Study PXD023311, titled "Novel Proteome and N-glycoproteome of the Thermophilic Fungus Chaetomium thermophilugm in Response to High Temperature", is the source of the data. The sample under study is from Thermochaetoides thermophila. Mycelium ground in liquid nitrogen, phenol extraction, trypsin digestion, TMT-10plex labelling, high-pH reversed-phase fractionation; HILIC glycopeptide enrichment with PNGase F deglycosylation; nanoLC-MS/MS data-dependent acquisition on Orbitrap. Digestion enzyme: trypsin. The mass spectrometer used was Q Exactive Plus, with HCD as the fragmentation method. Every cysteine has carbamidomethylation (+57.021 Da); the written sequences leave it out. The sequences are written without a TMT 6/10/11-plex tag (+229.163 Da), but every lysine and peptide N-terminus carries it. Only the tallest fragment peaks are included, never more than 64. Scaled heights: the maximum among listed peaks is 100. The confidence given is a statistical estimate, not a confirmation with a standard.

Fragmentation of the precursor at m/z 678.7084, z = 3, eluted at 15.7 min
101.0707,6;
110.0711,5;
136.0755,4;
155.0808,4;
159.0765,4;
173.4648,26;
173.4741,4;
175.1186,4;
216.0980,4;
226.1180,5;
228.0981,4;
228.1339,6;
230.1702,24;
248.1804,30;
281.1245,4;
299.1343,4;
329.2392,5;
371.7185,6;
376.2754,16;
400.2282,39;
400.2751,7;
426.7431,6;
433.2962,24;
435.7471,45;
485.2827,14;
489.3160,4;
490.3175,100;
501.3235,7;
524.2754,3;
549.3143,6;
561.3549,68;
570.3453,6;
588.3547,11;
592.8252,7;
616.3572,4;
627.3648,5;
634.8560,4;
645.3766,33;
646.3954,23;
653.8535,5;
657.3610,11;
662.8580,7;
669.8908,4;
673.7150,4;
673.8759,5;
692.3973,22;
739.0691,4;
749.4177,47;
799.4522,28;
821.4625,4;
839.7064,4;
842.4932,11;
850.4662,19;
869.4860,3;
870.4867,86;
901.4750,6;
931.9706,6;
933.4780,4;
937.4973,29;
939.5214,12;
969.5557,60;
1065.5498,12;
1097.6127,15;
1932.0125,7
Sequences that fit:
1. VATSGPGAVQSTGMAGGK (0.99)
Formula: C80[13C]8H150N22[15N]2O28S; Calculated monoisotopic mass: 2033.0981 Da; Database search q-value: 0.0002; From protein: AAA+ ATPase domain-containing protein (CTHT_0032720, G0S595); Species: Chaetomium thermophilum; Measured neutral mass: 2033.103 Da
What each peak is: 101.07 Q immonium, 155.08 int GP, 159.08 int TG, 216.10 int QS, 226.12 int PGA, 228.13 int VQ, 230.17 whole tag, 299.13 int SGPG, 329.24 b1, 376.28 y1, 400.28 b2, 433.30 y2, 490.32 y3, 501.32 b3, 524.28 y9-18^2, 561.35 y4, 570.35 b4-18, 588.35 b4, 627.36 b5-18, 645.38 b5, 692.40 y5, 749.42 y6, 799.45 b7, 842.49 a8, 850.47 y7, 870.49 b8, 937.50 y8, 969.56 b9, 1065.55 y9, 1097.61 b10